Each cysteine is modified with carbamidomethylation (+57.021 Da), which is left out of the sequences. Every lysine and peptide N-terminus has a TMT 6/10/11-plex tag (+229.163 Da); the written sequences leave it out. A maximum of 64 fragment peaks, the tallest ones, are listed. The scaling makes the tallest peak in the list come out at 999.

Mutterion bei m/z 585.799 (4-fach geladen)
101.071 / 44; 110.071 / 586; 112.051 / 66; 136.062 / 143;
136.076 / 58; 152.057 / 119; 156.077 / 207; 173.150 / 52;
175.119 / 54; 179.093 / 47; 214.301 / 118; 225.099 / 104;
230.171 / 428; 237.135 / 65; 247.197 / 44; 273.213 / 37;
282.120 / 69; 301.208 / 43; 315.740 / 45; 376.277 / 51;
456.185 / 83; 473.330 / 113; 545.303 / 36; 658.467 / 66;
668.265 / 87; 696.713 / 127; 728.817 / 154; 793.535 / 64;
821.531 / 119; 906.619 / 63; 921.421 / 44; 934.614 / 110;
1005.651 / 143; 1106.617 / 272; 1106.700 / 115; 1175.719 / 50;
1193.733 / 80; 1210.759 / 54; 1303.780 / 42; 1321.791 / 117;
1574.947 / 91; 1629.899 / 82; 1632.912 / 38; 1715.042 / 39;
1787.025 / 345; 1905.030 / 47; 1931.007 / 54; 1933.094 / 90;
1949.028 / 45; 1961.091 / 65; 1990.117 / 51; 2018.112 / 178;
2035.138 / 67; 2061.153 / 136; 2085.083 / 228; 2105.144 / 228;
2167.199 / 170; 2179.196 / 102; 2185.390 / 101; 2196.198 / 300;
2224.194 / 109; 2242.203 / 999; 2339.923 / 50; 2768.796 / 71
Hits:
* AKYLATSQPRPDSSGS[+79.9663]H (0.80)
* AKYLATSQPRPDSS[+79.9663]GSH (0.10)
* AKYLATSQPRPDS[+79.9663]SGSH (0.10)
Positional isomers that this scan does not fully resolve.
Species: Homo sapiens; Precursor neutral mass: 2339.167 Da
Peak identities, taking the likeliest candidate:
| m/z | ion |
|---|---|
| 101.071 | Imm-Q |
| 110.071 | Imm-H |
| 136.076 | Imm-Y |
| 156.077 | y(1) |
| 225.099 | y(2)-H3PO4 |
| 230.171 | cleaved tag |
| 273.213 | a(1) |
| 282.120 | y(3)-H3PO4 |
| 301.208 | b(1) |
| 456.185 | y(5)-H3PO4 |
| 658.467 | b(2) |
| 668.265 | y(12)++ |
| 793.535 | a(3) |
| 821.531 | b(3) |
| 906.619 | a(4) |
| 921.421 | y(9)-H3PO4 |
| 934.614 | b(4) |
| 1005.651 | b(5) |
| 1106.700 | b(6) |
| 1175.719 | b(7)-H2O |
| 1193.733 | b(7) |
| 1303.780 | b(8)-H2O |
| 1321.791 | b(8) |
| 1574.947 | b(10) |
| 1787.025 | b(12) |
| 1933.094 | a(14) |
| 1961.091 | b(14) |
| 1990.117 | a(15) |
| 2018.112 | b(15) |

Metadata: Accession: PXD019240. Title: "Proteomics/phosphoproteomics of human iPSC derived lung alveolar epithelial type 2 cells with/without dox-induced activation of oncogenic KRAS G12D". The sample analysed here came from Homo sapiens. Human iPSC-derived alveolar epithelial type 2 cells (iAEC2s) engineered with a doxycycline-inducible oncogenic KRAS G12D cassette were used to model the earliest events of lung adenocarcinoma initiation. Dox-exposed and vehicle-exposed cells were compared by TMT-labelled deep proteomics and phosphoproteomics; all eight samples were pooled in one TMT set, so every run holds both conditions. The digestion used trypsin. These spectra were measured on Q Exactive HF-X. These are deconvoluted peaks, so an ion of higher charge, the precursor included, can appear at its 1+ m/z.